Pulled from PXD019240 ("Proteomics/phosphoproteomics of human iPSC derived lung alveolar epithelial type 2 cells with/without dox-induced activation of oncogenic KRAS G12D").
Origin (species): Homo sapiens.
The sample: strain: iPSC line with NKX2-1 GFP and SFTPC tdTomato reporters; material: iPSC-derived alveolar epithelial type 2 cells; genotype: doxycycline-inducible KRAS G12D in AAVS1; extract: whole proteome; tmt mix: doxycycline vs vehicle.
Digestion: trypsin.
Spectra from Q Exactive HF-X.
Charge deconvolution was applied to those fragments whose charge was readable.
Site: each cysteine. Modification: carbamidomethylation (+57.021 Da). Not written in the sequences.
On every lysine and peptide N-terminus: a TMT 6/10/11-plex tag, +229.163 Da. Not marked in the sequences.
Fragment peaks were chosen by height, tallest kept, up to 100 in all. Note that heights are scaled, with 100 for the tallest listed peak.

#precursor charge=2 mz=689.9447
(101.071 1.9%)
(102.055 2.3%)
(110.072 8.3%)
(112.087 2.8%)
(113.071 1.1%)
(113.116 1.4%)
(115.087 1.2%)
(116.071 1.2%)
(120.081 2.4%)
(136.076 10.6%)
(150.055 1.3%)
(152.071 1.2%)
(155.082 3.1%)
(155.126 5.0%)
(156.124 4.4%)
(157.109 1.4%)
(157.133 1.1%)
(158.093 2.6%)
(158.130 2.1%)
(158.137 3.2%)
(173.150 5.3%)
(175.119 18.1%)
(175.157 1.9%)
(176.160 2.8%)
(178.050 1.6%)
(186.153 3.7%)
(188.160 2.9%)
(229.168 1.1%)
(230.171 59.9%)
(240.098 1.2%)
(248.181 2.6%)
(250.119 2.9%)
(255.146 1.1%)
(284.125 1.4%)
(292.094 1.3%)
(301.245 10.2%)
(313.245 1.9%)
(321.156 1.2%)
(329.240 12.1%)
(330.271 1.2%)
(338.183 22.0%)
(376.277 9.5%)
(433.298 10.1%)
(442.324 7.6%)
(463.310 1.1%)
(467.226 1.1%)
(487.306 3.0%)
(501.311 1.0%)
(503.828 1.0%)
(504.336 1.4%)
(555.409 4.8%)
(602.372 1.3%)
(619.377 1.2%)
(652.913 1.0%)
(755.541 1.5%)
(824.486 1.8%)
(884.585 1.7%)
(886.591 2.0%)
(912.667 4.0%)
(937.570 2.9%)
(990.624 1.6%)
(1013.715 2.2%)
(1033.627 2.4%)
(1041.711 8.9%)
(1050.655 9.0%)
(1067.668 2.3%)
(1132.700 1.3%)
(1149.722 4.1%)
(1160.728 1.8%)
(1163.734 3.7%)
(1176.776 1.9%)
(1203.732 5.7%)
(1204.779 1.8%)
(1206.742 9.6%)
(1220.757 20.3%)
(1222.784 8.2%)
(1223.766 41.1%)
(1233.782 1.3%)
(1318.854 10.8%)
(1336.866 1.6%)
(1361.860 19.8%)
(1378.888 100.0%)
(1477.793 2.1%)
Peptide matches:
  VLLKEYR (99%)
Species: Homo sapiens | Precursor neutral mass: 1377.875 Da
Ions assigned: 102.055 E immonium | 112.087 R-NH3 immonium | 136.076 Y immonium | 157.109 y1-H2O | 158.093 y1-NH3 | 175.119 y1 | 230.171 whole tag | 301.245 a1 | 321.156 y2-NH3 | 329.240 b1 | 338.183 y2 | 442.324 b2 | 467.226 y3 | 555.409 b3 | 824.486 y4 | 912.667 b4 | 937.570 y5 | 1013.715 a5 | 1033.627 y6-NH3 | 1041.711 b5 | 1050.655 y6 | 1176.776 a6 | 1204.779 b6 | 1378.888 prec